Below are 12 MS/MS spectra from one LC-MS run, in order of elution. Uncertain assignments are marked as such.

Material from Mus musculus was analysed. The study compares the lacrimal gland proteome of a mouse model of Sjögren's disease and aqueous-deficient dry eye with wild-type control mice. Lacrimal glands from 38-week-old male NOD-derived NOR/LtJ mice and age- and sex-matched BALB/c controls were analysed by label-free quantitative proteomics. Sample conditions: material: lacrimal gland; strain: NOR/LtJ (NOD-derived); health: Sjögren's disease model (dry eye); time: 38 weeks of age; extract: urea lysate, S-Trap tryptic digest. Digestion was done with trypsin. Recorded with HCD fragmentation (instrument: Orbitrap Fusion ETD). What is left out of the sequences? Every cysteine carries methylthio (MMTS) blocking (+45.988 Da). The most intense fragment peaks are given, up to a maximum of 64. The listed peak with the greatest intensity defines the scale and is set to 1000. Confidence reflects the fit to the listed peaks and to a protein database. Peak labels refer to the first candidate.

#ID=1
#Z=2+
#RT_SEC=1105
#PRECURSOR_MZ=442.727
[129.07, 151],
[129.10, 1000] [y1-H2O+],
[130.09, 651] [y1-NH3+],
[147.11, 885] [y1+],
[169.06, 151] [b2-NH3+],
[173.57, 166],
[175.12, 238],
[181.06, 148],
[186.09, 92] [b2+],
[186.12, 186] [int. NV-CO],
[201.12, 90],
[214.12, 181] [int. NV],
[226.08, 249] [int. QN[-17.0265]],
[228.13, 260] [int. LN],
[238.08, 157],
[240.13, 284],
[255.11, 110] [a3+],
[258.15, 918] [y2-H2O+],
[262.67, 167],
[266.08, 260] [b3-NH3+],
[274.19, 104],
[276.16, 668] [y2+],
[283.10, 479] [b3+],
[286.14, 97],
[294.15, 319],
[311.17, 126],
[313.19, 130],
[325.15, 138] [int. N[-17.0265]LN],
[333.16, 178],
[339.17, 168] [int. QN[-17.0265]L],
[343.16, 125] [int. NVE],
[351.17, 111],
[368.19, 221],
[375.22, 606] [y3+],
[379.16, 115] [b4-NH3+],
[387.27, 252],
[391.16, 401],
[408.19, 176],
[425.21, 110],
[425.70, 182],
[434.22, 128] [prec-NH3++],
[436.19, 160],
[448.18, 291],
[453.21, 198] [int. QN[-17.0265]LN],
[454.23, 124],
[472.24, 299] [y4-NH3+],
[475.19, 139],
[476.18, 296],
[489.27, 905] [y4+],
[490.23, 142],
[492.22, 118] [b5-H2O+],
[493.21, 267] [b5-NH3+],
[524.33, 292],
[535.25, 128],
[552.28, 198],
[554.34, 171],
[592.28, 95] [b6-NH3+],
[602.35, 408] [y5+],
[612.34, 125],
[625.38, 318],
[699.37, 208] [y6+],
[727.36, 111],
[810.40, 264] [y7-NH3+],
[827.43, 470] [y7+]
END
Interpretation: GQN[-17.0265]LNVEK
Match probability: 75%

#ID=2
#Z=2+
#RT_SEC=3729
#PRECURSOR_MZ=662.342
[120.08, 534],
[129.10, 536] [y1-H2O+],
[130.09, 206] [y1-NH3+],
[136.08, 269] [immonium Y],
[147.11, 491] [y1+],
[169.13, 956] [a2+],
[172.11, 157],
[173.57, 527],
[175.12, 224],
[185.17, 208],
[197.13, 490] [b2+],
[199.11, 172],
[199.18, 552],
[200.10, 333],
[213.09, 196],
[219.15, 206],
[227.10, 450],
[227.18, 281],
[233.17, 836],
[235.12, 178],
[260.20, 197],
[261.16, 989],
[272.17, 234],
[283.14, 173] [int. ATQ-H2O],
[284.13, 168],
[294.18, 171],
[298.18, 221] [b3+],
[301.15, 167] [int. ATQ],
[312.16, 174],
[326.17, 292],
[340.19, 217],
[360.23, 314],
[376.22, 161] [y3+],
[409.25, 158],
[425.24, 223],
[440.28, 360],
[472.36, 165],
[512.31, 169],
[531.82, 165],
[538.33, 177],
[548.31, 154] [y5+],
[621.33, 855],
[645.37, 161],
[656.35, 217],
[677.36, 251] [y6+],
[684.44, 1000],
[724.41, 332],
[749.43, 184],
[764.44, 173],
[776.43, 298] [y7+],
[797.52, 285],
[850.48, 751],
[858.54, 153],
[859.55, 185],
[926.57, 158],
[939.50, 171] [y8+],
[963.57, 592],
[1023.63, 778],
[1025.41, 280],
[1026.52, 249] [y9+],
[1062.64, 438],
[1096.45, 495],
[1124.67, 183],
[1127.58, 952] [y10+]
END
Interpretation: PVTSYVETATQK
Match probability: 99%
Modifications: none
Backbone bonds with an ion: 8 of 11
Peptide ends: one end was not made by the enzyme

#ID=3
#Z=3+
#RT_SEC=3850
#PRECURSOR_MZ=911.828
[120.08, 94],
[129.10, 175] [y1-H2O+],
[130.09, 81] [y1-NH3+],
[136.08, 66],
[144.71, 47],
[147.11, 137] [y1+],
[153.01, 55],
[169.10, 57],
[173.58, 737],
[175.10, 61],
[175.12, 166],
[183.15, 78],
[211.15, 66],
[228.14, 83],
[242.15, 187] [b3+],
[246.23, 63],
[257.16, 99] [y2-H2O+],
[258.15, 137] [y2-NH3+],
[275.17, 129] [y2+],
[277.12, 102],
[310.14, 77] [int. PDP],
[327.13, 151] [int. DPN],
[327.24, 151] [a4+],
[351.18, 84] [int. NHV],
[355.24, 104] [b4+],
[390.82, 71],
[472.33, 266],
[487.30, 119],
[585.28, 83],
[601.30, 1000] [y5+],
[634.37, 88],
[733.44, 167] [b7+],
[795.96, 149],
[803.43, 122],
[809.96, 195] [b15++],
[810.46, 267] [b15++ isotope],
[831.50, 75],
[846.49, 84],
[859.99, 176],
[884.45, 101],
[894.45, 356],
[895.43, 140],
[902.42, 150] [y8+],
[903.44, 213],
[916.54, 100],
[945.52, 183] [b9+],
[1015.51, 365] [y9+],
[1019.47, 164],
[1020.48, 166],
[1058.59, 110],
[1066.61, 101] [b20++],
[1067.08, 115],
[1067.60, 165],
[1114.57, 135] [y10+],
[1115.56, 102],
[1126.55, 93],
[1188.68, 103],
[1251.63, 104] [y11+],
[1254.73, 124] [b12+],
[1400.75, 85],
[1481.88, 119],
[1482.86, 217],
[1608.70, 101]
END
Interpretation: LAGLLQHPDPIVINHVISVDPNDQK as its M+1 isotope
Match probability: 85%
Other candidates: LAGLLQHPDPIVIN[+0.9840]HVISVDPNDQK, probability 5%
A deamidated peptide is hard to tell from a heavier isotope of the unmodified one.
Modifications: none
Backbone bonds with an ion: 12 of 24

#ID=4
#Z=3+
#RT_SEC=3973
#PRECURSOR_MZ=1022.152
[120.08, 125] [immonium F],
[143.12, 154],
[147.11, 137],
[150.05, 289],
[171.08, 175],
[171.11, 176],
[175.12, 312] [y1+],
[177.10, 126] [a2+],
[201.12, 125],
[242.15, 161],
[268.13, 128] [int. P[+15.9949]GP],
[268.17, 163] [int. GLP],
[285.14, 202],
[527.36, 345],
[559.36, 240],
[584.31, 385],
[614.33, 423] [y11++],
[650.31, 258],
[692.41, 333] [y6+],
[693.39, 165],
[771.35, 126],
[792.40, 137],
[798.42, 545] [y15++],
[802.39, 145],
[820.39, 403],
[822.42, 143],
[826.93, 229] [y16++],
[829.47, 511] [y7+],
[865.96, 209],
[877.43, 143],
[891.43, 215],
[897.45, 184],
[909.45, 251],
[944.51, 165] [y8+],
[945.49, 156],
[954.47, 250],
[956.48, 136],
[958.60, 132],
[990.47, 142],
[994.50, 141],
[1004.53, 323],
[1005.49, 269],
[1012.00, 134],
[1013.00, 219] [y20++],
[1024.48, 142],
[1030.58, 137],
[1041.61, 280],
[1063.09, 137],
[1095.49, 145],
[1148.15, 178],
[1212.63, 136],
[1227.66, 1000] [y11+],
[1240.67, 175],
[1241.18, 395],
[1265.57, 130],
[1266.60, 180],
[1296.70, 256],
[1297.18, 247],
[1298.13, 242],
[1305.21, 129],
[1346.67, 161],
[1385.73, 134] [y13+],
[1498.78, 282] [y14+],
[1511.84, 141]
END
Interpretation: GFP[+15.9949]GPP[+15.9949]GP[+15.9949]DGLPGSMGPP[+15.9949]GTPSVDHGFLVTR
Match probability: 20%
Other candidates: GFP[+15.9949]GPP[+15.9949]GPDGLPGSM[+15.9949]GPP[+15.9949]GTPSVDHGFLVTR, probability 10%; GFP[+15.9949]GPPGP[+15.9949]DGLP[+15.9949]GSMGPP[+15.9949]GTPSVDHGFLVTR, probability 5%
The fragments leave the site open.

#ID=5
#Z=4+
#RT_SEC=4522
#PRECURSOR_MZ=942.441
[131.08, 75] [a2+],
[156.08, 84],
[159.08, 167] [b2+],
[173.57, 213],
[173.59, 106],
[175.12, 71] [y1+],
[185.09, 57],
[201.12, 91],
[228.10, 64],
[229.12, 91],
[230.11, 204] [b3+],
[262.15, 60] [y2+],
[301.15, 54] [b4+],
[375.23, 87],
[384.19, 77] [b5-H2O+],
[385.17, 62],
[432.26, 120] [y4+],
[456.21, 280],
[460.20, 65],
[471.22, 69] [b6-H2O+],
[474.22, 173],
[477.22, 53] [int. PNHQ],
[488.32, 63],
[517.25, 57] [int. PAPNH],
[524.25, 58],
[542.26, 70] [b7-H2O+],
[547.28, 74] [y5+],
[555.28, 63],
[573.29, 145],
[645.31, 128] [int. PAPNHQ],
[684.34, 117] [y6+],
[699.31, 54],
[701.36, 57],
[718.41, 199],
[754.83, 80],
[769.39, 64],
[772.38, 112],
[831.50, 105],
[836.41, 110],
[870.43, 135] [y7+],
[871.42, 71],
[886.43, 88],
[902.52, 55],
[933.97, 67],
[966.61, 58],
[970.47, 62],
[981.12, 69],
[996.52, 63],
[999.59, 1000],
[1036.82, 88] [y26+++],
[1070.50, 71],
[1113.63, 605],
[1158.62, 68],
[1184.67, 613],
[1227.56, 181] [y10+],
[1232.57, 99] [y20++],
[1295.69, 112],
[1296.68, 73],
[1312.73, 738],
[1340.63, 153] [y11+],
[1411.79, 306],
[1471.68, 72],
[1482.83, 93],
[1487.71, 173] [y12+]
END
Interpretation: SAAATSAVPAPNHQPEVFCNQIFINNEWHDAVSR
Match probability: 90%
Modifications: only the fixed ones
Backbone bonds with an ion: 14 of 33
Peptide ends: one end was not made by the enzyme

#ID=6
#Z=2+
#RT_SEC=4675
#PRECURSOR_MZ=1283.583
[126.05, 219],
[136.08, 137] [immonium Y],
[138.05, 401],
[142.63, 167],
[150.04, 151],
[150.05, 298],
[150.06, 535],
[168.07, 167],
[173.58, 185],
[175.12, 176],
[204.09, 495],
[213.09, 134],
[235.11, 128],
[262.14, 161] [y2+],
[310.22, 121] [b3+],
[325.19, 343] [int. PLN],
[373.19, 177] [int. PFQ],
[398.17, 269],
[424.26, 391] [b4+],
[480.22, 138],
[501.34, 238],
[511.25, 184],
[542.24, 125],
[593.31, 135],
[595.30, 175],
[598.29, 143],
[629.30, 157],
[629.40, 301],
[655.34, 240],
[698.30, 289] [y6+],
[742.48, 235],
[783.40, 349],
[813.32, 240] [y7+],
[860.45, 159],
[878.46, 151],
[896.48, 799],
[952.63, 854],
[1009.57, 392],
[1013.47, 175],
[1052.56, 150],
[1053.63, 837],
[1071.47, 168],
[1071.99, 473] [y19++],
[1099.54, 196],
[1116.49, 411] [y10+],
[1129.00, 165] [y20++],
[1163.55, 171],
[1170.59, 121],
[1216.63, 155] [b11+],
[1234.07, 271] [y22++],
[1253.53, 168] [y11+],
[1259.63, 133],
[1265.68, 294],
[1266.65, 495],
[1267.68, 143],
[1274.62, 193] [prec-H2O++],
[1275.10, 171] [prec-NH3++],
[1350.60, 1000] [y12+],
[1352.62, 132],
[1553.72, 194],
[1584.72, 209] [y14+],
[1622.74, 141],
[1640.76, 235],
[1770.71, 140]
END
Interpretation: VPLNPFQAN[+0.9840]AYPHGFVDCSSIDK
Match probability: 70%
Other candidates: VPLNPFQ[+0.9840]ANAYPHGFVDCSSIDK, probability 15%
The fragments leave the site open.

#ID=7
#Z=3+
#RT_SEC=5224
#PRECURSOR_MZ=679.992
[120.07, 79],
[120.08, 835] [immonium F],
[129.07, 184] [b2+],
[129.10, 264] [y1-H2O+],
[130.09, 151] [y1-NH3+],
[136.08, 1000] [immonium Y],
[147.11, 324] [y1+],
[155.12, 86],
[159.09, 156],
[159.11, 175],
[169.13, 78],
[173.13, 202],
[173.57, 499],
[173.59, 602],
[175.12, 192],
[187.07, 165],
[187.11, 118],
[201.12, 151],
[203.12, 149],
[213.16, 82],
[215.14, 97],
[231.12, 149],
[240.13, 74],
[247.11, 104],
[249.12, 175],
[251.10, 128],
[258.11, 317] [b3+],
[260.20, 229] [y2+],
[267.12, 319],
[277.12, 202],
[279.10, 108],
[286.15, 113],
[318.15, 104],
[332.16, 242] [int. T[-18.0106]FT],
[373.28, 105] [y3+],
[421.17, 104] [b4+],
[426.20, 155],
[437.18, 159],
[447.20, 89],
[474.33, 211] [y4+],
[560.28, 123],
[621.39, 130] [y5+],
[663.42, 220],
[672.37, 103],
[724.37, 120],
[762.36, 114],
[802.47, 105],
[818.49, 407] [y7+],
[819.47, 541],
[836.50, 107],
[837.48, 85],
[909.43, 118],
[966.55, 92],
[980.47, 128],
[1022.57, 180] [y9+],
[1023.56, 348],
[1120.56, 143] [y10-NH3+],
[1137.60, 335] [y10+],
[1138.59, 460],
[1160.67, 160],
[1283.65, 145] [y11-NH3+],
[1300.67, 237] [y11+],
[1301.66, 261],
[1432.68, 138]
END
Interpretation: AGEYSVMYDGFNT[-18.0106]FTILK
Match probability: 80%

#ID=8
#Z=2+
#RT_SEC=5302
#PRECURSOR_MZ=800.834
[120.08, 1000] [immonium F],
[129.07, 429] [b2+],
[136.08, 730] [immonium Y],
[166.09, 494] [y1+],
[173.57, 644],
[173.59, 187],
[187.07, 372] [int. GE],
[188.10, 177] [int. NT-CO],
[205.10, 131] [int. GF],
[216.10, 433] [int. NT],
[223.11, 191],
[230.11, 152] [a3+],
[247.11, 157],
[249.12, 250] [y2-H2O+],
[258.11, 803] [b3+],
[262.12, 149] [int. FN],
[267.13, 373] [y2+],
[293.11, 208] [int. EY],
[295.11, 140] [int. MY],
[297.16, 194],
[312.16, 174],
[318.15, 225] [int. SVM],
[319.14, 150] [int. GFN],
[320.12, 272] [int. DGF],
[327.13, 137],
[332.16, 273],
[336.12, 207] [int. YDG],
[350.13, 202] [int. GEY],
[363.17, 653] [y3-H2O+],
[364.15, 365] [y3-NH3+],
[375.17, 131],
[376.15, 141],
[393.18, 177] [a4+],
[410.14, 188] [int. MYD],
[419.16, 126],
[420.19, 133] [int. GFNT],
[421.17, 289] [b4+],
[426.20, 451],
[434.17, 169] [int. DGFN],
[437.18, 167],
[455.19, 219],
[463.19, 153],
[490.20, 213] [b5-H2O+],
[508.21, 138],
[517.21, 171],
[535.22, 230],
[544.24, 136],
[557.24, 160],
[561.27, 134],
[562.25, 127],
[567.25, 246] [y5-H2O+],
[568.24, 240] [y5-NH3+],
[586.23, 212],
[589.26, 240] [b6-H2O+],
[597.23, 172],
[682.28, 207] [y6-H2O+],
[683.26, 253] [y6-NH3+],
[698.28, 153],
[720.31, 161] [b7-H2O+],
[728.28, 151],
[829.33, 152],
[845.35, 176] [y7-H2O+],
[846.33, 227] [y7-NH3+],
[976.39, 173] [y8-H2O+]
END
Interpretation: AGEYSVMYDGFNTF
Match probability: 90%
Modifications: none
Backbone bonds with an ion: 5 of 13
Peptide ends: one end was not made by the enzyme

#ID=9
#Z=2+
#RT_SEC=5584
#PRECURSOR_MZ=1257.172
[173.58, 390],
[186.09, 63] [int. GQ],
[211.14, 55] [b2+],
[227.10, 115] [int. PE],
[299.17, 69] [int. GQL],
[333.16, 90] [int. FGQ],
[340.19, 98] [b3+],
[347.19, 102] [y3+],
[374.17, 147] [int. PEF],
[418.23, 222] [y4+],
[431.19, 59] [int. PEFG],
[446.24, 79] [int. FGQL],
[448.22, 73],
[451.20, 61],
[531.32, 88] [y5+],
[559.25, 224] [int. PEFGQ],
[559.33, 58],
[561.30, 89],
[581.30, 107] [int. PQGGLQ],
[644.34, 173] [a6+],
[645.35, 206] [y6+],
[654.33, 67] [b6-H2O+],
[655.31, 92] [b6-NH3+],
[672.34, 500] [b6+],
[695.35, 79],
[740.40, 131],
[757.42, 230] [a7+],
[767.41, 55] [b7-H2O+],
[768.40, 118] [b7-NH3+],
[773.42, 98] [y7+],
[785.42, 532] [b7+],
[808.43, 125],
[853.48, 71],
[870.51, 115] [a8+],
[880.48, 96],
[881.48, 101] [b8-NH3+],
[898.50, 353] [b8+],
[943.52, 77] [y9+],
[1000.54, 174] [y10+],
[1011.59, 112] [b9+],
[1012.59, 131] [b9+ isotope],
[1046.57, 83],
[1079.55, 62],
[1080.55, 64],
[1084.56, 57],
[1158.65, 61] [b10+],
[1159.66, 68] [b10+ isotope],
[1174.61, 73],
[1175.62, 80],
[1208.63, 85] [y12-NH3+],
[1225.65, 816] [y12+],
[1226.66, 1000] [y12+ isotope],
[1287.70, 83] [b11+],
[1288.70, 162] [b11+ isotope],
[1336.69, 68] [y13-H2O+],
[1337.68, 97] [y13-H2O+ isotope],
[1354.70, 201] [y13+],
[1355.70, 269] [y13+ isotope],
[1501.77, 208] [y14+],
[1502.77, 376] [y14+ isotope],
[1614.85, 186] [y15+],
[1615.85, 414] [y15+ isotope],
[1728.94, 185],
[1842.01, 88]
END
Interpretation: LPEFGQLILFEPQGGLQNIAAEK as its M+1 isotope
Match probability: 90%
Modifications: none
Backbone bonds with an ion: 15 of 22

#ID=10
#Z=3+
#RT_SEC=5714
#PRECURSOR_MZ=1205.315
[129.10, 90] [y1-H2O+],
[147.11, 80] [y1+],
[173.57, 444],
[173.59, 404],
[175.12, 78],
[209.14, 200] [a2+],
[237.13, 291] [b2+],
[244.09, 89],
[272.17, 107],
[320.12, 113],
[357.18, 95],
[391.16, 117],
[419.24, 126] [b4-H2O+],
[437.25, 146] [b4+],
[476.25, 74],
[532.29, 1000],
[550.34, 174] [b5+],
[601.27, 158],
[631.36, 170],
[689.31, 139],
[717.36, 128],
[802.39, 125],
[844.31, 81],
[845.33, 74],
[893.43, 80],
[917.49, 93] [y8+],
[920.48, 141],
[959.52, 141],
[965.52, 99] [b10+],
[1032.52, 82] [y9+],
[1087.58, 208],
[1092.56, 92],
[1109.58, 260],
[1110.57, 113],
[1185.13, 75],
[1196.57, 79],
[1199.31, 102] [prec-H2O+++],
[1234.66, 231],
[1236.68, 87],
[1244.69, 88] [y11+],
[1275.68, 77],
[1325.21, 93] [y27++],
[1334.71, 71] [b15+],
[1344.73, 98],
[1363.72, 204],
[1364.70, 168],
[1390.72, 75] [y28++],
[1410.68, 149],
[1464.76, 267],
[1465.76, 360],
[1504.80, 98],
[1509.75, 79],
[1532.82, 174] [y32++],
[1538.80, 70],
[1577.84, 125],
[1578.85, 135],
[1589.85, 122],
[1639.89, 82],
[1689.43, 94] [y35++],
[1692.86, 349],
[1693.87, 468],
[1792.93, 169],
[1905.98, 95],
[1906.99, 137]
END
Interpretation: HVTVIGGGLMGAGIAQ[+0.9840]VAAATGHTVVLVDQTEDILAK
Match probability: 35%
Other candidates: HVTVIGGGLMGAGIAQVAAATGHTVVLVDQTEDILAK as its M+1 isotope, probability 10%

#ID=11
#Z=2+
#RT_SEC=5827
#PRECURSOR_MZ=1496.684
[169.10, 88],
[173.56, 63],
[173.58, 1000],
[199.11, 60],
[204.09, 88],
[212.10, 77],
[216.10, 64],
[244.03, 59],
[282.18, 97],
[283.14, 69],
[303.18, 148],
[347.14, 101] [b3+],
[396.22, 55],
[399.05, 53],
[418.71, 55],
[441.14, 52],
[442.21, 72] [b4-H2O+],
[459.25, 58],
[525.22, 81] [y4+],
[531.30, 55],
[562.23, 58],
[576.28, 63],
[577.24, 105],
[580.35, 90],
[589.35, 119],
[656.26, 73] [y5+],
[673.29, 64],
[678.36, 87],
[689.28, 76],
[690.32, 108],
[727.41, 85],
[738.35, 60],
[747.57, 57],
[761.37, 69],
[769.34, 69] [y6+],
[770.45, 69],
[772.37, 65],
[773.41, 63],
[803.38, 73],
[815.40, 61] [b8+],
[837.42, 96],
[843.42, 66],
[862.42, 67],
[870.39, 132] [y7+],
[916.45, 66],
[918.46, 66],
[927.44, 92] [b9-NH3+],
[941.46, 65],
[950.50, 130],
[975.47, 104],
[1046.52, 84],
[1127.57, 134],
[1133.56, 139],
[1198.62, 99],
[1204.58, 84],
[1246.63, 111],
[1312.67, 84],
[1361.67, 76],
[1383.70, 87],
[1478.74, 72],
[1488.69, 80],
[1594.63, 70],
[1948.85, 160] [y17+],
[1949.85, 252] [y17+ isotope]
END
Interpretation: MNTLLANGEVPGLFEGDEYATLMTQCK as its M+1 isotope
Match probability: 90%
Modifications: only the fixed ones
Backbone bonds with an ion: 7 of 26

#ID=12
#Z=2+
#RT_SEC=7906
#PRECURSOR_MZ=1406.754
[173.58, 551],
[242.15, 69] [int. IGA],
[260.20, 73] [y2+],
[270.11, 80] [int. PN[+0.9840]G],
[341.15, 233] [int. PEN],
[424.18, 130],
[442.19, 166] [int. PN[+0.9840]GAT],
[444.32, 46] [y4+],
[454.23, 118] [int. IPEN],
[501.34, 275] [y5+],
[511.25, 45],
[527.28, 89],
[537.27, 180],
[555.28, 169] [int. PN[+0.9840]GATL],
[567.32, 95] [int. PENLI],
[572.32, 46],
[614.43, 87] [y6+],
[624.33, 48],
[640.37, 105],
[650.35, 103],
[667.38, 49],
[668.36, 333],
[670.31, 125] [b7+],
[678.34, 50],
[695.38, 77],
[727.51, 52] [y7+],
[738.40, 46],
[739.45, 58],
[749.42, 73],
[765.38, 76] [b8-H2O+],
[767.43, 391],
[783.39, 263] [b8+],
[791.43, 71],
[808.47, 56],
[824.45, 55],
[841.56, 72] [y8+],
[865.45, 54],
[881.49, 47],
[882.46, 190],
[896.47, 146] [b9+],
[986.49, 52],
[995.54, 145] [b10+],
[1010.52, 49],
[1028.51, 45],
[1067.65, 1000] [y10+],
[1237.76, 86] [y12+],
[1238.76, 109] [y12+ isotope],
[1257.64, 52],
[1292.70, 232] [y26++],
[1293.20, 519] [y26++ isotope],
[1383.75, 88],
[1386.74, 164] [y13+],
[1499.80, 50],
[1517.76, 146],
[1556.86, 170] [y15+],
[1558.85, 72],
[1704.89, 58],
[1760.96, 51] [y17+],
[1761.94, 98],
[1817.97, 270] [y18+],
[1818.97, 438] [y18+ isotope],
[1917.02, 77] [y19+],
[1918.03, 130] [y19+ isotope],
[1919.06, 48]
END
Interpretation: DIPN[+0.9840]GATLLVGGFGLCGIPENLIGALLK
Match probability: 90%
Modifications: deamidation on N4
Backbone bonds with an ion: 16 of 27